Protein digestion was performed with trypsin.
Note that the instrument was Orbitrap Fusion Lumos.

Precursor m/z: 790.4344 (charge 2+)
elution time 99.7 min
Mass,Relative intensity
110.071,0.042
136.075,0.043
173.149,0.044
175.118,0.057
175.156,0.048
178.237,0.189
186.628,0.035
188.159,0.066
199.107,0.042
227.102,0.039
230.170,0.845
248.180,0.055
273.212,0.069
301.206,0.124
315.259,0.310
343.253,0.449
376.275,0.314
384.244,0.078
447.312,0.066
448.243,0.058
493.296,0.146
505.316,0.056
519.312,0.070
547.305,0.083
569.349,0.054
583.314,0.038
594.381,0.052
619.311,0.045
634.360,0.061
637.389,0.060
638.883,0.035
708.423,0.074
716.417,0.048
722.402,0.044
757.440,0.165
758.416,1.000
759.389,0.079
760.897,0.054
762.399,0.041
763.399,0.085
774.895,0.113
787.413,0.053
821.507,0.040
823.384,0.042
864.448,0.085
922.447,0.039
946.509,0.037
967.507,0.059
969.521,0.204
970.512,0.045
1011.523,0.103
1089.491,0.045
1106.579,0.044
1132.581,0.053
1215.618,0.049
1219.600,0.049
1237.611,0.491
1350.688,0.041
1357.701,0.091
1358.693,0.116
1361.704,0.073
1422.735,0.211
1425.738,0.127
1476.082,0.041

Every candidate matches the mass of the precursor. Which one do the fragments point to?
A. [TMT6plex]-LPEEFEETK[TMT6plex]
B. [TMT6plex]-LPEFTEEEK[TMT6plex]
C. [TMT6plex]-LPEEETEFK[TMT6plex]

B.

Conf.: 0.99
Assigned peaks: 230.170 -> intact tag, 315.259 -> a1+, 343.253 -> b1+, 376.275 -> y1+, 505.316 -> y2+, 569.349 -> b3+, 619.311 -> y8++, 634.360 -> y3+, 716.417 -> b4+, 763.399 -> y4+, 864.448 -> y5+, 946.509 -> b6+, 1011.523 -> y6+, 1219.600 -> y8-H2O+, 1237.611 -> y8+